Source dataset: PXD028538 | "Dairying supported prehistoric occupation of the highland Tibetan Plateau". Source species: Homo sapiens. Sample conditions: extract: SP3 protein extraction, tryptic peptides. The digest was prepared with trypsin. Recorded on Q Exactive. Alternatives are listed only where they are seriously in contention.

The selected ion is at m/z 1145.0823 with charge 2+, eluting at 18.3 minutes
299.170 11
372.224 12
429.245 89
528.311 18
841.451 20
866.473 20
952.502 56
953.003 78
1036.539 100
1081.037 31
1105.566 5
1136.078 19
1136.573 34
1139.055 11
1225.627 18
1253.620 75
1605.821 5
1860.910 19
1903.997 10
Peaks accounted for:
372.224 y4
429.245 y5
528.311 y6
866.473 y10
1036.539 y12
1605.821 y18
1903.997 y21
952.502 y21++
1253.620 b14
1860.910 b21
1225.627 a14
1136.078 prec-H2O++
1136.573 prec-NH3++
299.170 internal-P[Oxidation]GK
953.003 y21++ isotope
First choice: GAAGEP[Oxidation]GKAGERGVP[Oxidation]GPP[Oxidation]GAVGPAGK 0.35